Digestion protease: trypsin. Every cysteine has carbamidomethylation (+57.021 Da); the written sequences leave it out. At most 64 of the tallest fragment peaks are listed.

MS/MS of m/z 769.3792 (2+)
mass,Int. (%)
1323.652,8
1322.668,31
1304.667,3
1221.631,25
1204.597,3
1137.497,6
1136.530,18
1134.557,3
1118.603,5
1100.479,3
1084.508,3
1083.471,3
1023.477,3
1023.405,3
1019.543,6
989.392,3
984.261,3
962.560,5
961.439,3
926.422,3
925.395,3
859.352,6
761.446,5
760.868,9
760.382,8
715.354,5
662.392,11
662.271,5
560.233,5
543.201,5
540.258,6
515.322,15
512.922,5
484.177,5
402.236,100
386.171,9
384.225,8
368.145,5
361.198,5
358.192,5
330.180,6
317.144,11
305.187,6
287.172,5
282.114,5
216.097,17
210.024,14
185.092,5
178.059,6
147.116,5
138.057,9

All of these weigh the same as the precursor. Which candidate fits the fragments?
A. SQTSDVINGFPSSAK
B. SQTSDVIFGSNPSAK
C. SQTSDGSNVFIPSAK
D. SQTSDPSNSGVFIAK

Choose C, SQTSDGSNVFIPSAK.

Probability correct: 99%
What each peak is: 402.236 -> y4, 1322.668 -> y13, 1221.631 -> y12, 1136.530 -> b11, 216.097 -> b2, 515.322 -> y5, 317.144 -> b3, 662.392 -> y6, 386.171 -> b4-H2O, 760.868 -> prec-NH3 2+, 384.225 -> y4-H2O, 760.382 -> prec-H2O 2+, 305.187 -> y3, 859.352 -> b9-NH3, 1019.543 -> y10, 287.172 -> y3-H2O, 185.092 -> internal PS, 761.446 -> y7, 1134.557 -> y11, 1204.597 -> y12-NH3, 1304.667 -> y13-H2O